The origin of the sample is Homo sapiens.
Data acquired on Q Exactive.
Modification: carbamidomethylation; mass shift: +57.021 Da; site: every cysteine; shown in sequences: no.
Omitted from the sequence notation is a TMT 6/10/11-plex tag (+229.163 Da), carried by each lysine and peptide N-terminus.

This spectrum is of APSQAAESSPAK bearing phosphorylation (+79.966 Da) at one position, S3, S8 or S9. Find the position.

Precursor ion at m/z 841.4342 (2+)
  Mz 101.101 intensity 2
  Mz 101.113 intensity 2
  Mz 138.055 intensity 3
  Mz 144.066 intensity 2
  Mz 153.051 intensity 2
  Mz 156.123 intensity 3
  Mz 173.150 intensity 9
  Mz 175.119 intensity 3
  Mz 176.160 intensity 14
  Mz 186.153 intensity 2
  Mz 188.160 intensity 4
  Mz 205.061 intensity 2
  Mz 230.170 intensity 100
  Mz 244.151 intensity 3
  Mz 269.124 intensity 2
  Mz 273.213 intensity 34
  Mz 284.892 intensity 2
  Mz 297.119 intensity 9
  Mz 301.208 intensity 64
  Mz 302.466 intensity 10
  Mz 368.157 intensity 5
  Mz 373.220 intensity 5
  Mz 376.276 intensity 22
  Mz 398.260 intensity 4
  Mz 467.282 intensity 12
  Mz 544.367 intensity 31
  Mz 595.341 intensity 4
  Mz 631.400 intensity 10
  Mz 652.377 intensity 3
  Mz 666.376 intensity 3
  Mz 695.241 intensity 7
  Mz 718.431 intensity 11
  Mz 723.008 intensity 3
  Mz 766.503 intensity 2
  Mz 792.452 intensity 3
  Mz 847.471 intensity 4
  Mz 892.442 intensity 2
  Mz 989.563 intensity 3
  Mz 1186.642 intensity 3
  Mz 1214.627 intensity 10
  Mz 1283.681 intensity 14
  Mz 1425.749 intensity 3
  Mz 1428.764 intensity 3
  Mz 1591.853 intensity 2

The location is S3: APS(ph)QAAESSPAK. The modification must be on S3, not on S8, to fit y5 at 718.431 and y6 at 847.471. What is seen for y4 at 631.400, y5 at 718.431 and y6 at 847.471 fits S3 and does not fit S9.

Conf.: secure, 99%
Peak assignments: 230.17: tag ion, 273.21: a1, 301.21: b1, 376.28: y1, 398.26: b2, 467.28: b3-H3PO4, 544.37: y3, 595.34: b4-H3PO4, 631.40: y4, 666.38: b5-H3PO4, 718.43: y5, 792.45: prec-H3PO4++, 847.47: y6, 1283.68: y11-H3PO4